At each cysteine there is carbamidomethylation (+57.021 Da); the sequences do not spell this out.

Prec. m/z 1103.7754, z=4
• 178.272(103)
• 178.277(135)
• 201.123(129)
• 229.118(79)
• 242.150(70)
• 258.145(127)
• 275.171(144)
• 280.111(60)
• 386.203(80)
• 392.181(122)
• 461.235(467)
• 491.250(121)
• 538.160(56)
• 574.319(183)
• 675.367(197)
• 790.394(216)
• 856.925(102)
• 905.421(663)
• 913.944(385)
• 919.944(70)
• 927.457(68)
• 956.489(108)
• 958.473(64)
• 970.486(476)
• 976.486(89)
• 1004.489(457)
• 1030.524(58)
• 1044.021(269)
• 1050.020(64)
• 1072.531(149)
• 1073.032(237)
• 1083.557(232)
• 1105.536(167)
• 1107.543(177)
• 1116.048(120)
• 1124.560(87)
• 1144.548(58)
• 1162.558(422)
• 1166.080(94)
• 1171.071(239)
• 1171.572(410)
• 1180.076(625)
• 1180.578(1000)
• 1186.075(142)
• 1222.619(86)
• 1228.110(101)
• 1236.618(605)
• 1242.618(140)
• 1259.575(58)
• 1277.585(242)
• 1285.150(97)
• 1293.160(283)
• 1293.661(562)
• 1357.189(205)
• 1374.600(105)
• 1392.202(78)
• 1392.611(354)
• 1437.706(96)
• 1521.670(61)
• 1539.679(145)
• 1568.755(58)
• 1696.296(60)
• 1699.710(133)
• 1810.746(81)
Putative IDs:
  DIYVLDAHRPW[Trp->Kynurenin]NLDNIFGSQIIQCFDDGTVDDTLGEQK (fair, 80%)
  other (speculative, 20%)
Labelled peaks:
• 178.272(103) (?)
• 178.277(135) (?)
• 201.123(129) (a2+)
• 229.118(79) (b2+)
• 242.150(70) (int. QI)
• 258.145(127) (y2-NH3+)
• 275.171(144) (y2+)
• 280.111(60) (?)
• 386.203(80) (y3-H2O+)
• 392.181(122) (b3+)
• 461.235(467) (y4+)
• 491.250(121) (b4+)
• 538.160(56) (int. CFDD)
• 574.319(183) (y5+)
• 675.367(197) (y6+)
• 790.394(216) (b7+)
• 856.925(102) (b14++)
• 905.421(663) (y8+)
• 913.944(385) (b15++)
• 919.944(70) (?)
• 927.457(68) (b8+)
• 956.489(108) (?)
• 958.473(64) (b24+++)
• 970.486(476) (b16++)
• 976.486(89) (?)
• 1004.489(457) (y9+)
• 1030.524(58) (?)
• 1044.021(269) (b17++)
• 1050.020(64) (?)
• 1072.531(149) (b18++)
• 1073.032(237) (b18++ iso1)
• 1083.557(232) (b9+)
• 1105.536(167) (y10+)
• 1107.543(177) (b19-NH3++)
• 1116.048(120) (b19++)
• 1124.560(87) (?)
• 1144.548(58) (y11-H2O+)
• 1162.558(422) (y11+)
• 1166.080(94) (?)
• 1171.071(239) (b20-H2O++)
• 1171.572(410) (b20-NH3++)
• 1180.076(625) (b20++)
• 1180.578(1000) (b20++ iso1)
• 1186.075(142) (?)
• 1222.619(86) (?)
• 1228.110(101) (b21-NH3++)
• 1236.618(605) (b21++)
• 1242.618(140) (?)
• 1259.575(58) (y12-H2O+)
• 1277.585(242) (y12+)
• 1285.150(97) (?)
• 1293.160(283) (b22++)
• 1293.661(562) (b22++ iso1)
• 1357.189(205) (b23++)
• 1374.600(105) (y13-H2O+)
• 1392.202(78) (?)
• 1392.611(354) (y13+)
• 1437.706(96) (?)
• 1521.670(61) (y14-H2O+)
• 1539.679(145) (y14+)
• 1568.755(58) (?)
• 1696.296(60) (b29-NH3++)
• 1699.710(133) (y15+)
• 1810.746(81) (y16-NH3+)

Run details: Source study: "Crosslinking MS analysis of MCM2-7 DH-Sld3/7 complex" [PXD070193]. The sample was prepared from Saccharomyces cerevisiae. Experimental condition: run type: fraction series; material: purified MCM2-7 double hexamer-Sld3/Sld7 protein complex; treatment: BS3 crosslinking; dose: 5 mM BS3; extract: tryptic peptides, size exclusion enriched crosslinked peptides; fraction: SEC fraction 6. Digestion enzyme: trypsin. Mass spectrometer used: Orbitrap Fusion Lumos.